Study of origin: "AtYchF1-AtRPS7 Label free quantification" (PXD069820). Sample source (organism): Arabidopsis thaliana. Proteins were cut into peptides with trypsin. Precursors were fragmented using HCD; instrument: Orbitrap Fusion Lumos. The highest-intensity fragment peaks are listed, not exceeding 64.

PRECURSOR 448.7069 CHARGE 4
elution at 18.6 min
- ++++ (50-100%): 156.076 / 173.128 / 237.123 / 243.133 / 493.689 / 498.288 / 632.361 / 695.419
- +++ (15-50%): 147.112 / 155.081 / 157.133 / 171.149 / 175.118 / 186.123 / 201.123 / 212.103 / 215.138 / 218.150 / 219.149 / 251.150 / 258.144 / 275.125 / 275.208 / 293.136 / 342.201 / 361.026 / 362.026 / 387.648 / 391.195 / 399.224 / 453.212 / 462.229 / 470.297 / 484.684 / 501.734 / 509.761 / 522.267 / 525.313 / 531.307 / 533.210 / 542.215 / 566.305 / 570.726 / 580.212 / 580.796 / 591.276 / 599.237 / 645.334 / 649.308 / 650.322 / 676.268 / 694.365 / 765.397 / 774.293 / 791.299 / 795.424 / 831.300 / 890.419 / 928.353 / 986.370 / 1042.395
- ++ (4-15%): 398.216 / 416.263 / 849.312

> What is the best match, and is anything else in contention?
LEVVGPGGPPDGHGDDHH - near certain

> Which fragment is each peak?
  156.076 y1
  498.288 b5
  493.689 y9++
  243.133 b2
  542.215 y10++
  215.138 a2
  599.237 y12++
  275.125 y2-H2O
  986.370 y9
  342.201 b3
  484.684 y9-H2O++
  580.212 y5
  212.103 internal-GPG
  293.136 y2
  676.268 y14++
  570.726 y11++
  470.297 a5
  774.293 y7
  533.210 y10-H2O++
  387.648 y7++

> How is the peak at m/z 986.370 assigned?
The peak at m/z 986.370 is assigned to y9, which represents the last 9 residues (PDGHGDDHH), charge 1+.

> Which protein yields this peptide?
Cytochrome c oxidase subunit 5b-2, mitochondrial (COX5B-2, Q9SSB8), residues 154 to 171; the same sequence is also encoded elsewhere (other genes: 2).

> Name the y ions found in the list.
y1, y2, y5, y7, y9, y10, y11, y12 and y14.

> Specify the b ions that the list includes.
b2, b3 and b5.